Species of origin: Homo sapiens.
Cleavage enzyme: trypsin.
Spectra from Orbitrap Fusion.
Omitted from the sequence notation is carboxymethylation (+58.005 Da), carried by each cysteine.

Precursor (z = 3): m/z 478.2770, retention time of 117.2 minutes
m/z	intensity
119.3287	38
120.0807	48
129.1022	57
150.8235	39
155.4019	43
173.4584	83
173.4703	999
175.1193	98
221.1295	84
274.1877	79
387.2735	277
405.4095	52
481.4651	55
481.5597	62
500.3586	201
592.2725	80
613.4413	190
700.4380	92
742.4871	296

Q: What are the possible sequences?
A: TFQNTVELIIVR (prob. 99%)

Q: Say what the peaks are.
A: 742.4871 (y6) | 387.2735 (y3) | 500.3586 (y4) | 613.4413 (y5) | 175.1193 (y1) | 221.1295 (a2) | 592.2725 (b5) | 274.1877 (y2) | 120.0807 (imm(F))

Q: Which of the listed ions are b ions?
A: b5.

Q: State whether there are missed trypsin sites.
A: None were missed.